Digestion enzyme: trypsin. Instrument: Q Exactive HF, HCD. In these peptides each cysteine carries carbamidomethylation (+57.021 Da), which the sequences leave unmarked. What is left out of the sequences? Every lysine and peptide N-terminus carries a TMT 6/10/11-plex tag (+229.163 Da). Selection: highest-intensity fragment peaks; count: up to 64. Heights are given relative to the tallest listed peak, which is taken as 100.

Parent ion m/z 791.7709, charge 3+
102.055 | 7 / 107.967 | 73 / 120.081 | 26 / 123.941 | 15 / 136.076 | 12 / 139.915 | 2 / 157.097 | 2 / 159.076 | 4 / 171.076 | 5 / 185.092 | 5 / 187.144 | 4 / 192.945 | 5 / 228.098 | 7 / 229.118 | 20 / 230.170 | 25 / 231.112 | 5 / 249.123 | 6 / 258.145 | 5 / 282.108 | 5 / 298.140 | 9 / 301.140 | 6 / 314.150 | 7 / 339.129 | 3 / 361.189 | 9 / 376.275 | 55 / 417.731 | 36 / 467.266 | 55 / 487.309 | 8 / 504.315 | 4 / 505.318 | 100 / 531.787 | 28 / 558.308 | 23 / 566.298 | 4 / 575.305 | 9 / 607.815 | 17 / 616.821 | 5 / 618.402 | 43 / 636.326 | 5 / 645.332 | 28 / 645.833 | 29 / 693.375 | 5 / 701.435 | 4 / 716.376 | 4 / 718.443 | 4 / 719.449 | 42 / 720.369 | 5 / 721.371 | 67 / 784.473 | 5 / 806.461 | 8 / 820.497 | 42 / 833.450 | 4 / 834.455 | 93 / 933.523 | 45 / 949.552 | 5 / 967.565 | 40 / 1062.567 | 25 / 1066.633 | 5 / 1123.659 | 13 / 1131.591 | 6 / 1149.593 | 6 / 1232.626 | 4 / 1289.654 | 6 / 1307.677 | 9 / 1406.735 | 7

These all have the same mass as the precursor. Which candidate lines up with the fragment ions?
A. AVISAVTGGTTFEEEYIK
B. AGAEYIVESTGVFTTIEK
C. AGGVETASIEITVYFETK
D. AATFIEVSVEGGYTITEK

AGAEYIVESTGVFTTIEK, option B. Matched ions (b and y): 1 for A, 16 for B, 1 for C and 4 for D.

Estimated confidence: high, 99%
Annotation: 376.275 y1, 505.318 y2, 618.402 y3, 719.449 y4, 820.497 y5, 967.565 y6, 1066.633 y7, 1123.659 y8, 558.308 b4, 721.371 b5, 834.455 b6, 933.523 b7, 1062.567 b8, 1149.593 b9, 1307.677 b11, 1406.735 b12, 487.309 y2-H2O, 701.435 y4-H2O, 949.552 y6-H2O, 1131.591 b9-H2O, 1232.626 b10-H2O, 1289.654 b11-H2O, 693.375 a5, 806.461 a6, 157.097 int GV, 159.076 int TG, 229.118 int VE, 231.112 int FT-H2O, 249.123 int FT, 258.145 int TGV, 102.055 Imm-E, 120.081 Imm-F, 136.076 Imm-Y, 230.170 tag ion